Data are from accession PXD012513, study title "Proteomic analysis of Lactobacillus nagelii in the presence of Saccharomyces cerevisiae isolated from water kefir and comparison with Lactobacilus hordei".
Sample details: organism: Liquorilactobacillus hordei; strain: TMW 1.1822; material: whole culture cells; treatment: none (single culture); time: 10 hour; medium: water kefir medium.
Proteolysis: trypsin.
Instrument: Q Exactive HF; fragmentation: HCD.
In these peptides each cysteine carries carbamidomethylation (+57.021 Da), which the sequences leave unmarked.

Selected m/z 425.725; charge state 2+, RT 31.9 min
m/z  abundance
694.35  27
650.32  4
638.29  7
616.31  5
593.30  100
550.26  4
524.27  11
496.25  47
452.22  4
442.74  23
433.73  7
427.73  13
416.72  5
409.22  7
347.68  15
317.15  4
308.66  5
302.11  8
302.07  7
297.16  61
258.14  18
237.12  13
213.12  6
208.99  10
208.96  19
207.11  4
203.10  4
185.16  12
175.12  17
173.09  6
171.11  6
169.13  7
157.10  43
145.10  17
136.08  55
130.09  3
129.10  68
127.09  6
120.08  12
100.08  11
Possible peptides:
#1 GVTPSAYR [99%]
Modified residues: none | Molecular formula: C37H59N11O12 | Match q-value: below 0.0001 | Organism: Liquorilactobacillus hordei | Observed mass: 849.435 Da | Residues whose order the peaks leave open: G1-V2, A6-Y7
Interpreted peaks:
ion	m/z
a2	129.10
Y immonium	136.08
b2	157.10
y1	175.12
b3	258.14
y5++	297.16
y6++	347.68
y3	409.22
parent-H2O++	416.72
y4	496.25
y5	593.30
y6	694.35